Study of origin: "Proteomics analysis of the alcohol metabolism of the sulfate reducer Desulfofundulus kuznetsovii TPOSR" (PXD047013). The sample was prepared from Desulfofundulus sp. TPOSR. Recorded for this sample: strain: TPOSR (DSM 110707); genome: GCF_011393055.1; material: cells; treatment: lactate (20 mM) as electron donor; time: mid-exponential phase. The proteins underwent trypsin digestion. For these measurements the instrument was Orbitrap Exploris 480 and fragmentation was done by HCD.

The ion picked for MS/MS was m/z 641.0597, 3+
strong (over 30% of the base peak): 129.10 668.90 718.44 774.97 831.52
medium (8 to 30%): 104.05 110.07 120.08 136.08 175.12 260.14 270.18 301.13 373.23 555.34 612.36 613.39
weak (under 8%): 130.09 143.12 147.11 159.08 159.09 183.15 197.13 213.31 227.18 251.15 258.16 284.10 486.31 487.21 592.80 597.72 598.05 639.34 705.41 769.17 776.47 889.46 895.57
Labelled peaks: 175.12 y1 +R; 555.34 y10++; 612.36 y11++ +N; 668.90 y12++ +L; 718.44 y13++ +V; 774.97 y14++ +L; 831.52 y15++ +I; 895.57 y16++ +K; 260.14 b2 +MK; 373.23 b3 +I; 486.31 b4 +L; 227.18 internal IL; 104.05 immonium M
Proposed peptides: {"MKILVLNGPNLNLLGRR": 0.99}
Calculated mass: 1920.1455 Da | Error: +6.1 ppm | Bond coverage: 8 of 16 | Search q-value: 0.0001 | Neutral mass: 1920.157 Da | Order not shown by the fragments: G8-R16